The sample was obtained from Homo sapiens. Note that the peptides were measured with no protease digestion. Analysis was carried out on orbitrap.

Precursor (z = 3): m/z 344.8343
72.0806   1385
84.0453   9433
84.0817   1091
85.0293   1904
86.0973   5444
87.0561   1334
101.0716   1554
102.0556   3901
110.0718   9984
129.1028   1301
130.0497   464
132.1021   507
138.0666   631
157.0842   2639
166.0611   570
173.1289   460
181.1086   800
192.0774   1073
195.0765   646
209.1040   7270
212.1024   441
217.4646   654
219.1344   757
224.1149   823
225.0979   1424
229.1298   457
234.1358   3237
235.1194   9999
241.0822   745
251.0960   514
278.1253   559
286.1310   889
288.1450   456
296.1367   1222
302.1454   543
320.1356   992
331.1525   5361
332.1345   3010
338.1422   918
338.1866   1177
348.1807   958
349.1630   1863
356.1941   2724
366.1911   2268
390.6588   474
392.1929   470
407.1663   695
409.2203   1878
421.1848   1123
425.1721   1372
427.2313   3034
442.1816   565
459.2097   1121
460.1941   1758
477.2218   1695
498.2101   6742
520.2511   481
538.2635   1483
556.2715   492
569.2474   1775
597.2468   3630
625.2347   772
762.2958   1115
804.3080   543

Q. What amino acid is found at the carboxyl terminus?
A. It is leucine or isoleucine (L/I).

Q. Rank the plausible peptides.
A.
- HPNQEAHSL: secure, 99%

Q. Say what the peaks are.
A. {"84.05": "imm. E-H2O", "86.10": "imm. L/I", "87.06": "imm. N", "101.07": "imm. Q", "102.06": "imm. E", "110.07": "imm. H", "132.10": "y1", "181.11": "AH-CO internal", "209.10": "AH internal", "212.10": "PN internal", "219.13": "y2", "225.10": "HS internal", "235.12": "b2", "278.13": "AHS-H2O internal", "296.14": "AHS internal", "331.15": "b3-H2O", "332.13": "b3-NH3", "338.19": "y3-H2O", "349.16": "b3", "356.19": "y3", "409.22": "y4-H2O", "427.23": "y4", "459.21": "b4-H2O", "460.19": "b4-NH3", "477.22": "b4", "538.26": "y5-H2O", "556.27": "y5"}

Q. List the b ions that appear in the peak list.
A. b2, b3 and b4.

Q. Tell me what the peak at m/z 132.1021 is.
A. m/z: 132.1021 | Ion: y1 | Description: the last residue (L), charge 1+